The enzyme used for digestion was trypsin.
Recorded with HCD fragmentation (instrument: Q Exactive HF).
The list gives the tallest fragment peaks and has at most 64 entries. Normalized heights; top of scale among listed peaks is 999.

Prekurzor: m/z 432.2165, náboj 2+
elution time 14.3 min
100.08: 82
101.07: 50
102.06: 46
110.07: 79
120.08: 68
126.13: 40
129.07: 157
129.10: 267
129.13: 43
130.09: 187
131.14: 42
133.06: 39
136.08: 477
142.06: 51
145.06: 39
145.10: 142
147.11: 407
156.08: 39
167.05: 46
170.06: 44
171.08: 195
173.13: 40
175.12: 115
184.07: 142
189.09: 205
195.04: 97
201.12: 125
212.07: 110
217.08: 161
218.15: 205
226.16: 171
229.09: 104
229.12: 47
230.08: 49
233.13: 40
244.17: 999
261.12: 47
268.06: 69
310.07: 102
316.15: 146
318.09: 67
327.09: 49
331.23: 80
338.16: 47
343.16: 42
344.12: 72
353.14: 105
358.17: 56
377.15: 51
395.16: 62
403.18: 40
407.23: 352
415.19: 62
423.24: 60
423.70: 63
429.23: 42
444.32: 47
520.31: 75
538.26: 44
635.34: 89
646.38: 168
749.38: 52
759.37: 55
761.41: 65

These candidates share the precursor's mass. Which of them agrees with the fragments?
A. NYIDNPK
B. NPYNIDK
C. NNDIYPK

Answer: C

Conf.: 99%
What each peak is: y1+ 147.11, y2+ 244.17, y3+ 407.23, y4+ 520.31, y5+ 635.34, y6+ 749.38, b2+ 229.09, b3+ 344.12, y1-H2O+ 129.10, y1-NH3+ 130.09, y2-H2O+ 226.16, b2-NH3+ 212.07, b3-NH3+ 327.09, DI-CO internal 201.12, DI internal 229.12, ND internal 230.08, YP-CO internal 233.13, YP internal 261.12, NDI internal 343.16, immonium Y 136.08